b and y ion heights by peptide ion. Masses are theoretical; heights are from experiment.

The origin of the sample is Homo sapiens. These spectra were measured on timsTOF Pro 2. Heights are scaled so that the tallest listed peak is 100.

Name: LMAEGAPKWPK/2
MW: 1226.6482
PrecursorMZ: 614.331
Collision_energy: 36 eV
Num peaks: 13
244.1656 81 y2
245.1318 99 b2
316.1689 82 b3
430.2449 53 y3
445.2115 44 b4
573.2701 50 b6
655.3926 77 y5
726.4297 76 y6
783.4512 52 y7
912.4938 82 y8
983.5309 100 y9
984.4971 66 b9
1114.5714 37 y10

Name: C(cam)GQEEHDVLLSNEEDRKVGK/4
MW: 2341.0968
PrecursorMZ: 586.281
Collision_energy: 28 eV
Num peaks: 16
346.1180 6 b3
428.6481 49 b7++
478.1823 65 b8++
581.2966 100 y10++
591.2664 36 b10++
604.2031 39 b5
637.8386 58 y11++
694.3806 59 y12++
741.2621 52 b6
743.9149 44 y13++
801.4283 11 y14++
831.4683 26 y7
869.9578 47 y15++
955.3574 46 b8
999.0004 35 y17++
1068.4415 26 b9

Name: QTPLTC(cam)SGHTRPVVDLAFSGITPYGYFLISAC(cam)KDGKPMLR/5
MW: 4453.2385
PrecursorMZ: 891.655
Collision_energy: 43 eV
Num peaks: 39
351.2100 51 y6++
516.2963 29 y4
541.2980 52 b5
588.3048 40 y10++
631.8209 55 y11++
644.3912 88 y5
688.3629 48 y12++
701.3287 42 b6
701.4127 48 y6
718.3592 66 b13++
744.9049 32 y13++
767.8934 42 b14++
788.3607 36 b7
816.4396 35 y7
818.4391 54 y14++
825.4069 30 b15++
881.9489 52 b16++
899.9708 38 y15++
917.4674 45 b17++
928.4815 48 y16++
944.5346 37 y8
982.4411 35 b9
991.0016 47 b18++
1010.0132 54 y17++
1058.5396 100 y18++
1063.0284 34 b20++
1104.5653 49 y9
1109.0634 41 y19++
1119.5704 58 b21++
1170.0942 24 b22++
1175.6024 20 y10
1194.1162 40 y21++
1218.6206 24 b23++
1237.6322 41 y22++
1239.5898 24 b11
1262.6344 16 y11
1311.1664 19 y23++
1375.7185 32 y12
1403.2269 45 y25++

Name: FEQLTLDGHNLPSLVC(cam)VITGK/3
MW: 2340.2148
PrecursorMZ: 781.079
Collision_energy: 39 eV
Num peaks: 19
277.1183 75 b2
305.1819 100 y3
405.1768 56 b3
418.2660 87 y4
517.3344 39 y5
518.2609 32 b4
537.3048 49 y10++
578.2751 64 b10++
677.3651 44 y6
719.3978 39 y13++
732.3926 54 b6
805.4219 63 y15++
861.9640 58 y16++
889.5176 32 y8
912.4879 71 y17++
969.0298 48 y18++
1033.0592 59 y19++
1073.6023 35 y10
1300.7294 6 y12

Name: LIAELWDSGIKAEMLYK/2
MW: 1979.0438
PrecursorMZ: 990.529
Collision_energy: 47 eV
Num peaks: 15
298.2125 58 b3
310.1761 34 y2
427.2551 100 b4
540.3392 39 b5
554.3007 36 y4
683.3433 27 y5
726.4185 45 b6
754.3804 25 y6
841.4454 6 b7
882.4753 23 y7
928.4775 43 b8
1098.5830 39 b10
1139.6129 38 y10
1254.6399 12 y11
1440.7191 29 y12

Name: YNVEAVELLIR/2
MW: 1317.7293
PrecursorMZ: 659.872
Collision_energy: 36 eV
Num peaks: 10
278.1135 60 b2
514.3712 31 y4
577.2617 20 b5
643.4138 43 y5
676.3301 40 b6
742.4822 48 y6
813.5193 100 y7
942.5618 18 y8
1041.6302 61 y9
1155.6732 57 y10

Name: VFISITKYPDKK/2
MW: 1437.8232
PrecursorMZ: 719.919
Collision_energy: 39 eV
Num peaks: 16
247.1441 100 b2
275.2078 64 y2
390.2347 57 y3
447.2602 76 b4
487.2875 34 y4
650.3508 38 y5
661.3920 42 b6
778.4457 38 y6
789.4869 15 b7
879.4935 63 y7
952.5502 49 b8
992.5775 43 y8
1079.6095 76 y9
1164.6299 50 b10
1192.6936 40 y10
1292.7249 37 b11

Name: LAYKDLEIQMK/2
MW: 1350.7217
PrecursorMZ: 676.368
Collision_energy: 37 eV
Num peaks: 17
278.1533 46 y2
348.1918 41 b3
406.2119 54 y3
476.2867 39 b4
519.2960 38 y4
591.3137 100 b5
648.3385 31 y5
704.3978 32 b6
761.4226 37 y6
833.4404 57 b7
876.4495 37 y7
946.5244 15 b8
1004.5445 51 y8
1074.5830 57 b9
1167.6078 15 y9
1205.6234 27 b10
1238.6449 21 y10

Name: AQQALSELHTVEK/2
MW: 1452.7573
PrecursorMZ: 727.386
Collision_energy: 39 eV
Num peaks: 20
276.1554 100 y2
328.1616 92 b3
375.2238 62 y3
399.1987 56 b4
476.2715 59 y4
512.2827 39 b5
599.3148 48 b6
613.3304 45 y5
726.4145 22 y6
728.3574 39 b7
841.4414 73 b8
855.4570 46 y7
942.4891 61 y8
978.5003 49 b9
1055.5731 44 y9
1079.5480 39 b10
1126.6102 65 y10
1178.6165 17 b11
1254.6688 65 y11
1307.6591 30 b12

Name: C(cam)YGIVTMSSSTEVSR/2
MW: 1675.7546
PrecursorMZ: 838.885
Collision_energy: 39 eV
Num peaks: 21
324.1013 30 b2
361.2194 37 y3
381.1227 45 b3
490.2620 25 y4
494.2068 100 b4
591.3097 49 y5
593.2752 31 b5
678.3417 44 y6
694.3229 37 b6
765.3737 45 y7
825.3633 25 b7
852.4058 46 y8
912.3954 25 b8
983.4462 43 y9
999.4274 45 b9
1084.4939 67 y10
1086.4595 20 b10
1183.5624 45 y11
1296.6464 23 y12
1316.5497 19 b12
1353.6678 6 y13

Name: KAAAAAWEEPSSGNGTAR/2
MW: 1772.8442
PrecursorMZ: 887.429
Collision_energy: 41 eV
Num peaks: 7
484.2878 42 b6
662.3217 100 y7
799.4097 55 b8
928.4523 93 b9
975.4490 15 y10
1104.4916 66 y11
1432.6451 24 y14

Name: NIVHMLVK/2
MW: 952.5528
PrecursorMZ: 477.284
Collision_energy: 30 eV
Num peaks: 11
228.1343 44 b2
327.2027 21 b3
359.2653 37 y3
464.2616 27 b4
490.3058 42 y4
595.3021 10 b5
627.3647 25 y5
708.3862 25 b6
726.4331 100 y6
807.4545 16 b7
839.5172 18 y7

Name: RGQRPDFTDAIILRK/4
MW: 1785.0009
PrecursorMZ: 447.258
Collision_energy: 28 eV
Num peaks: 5
416.2980 50 y3
529.3820 46 y4
537.2598 100 b9++
572.7783 47 b10++
642.4661 20 y5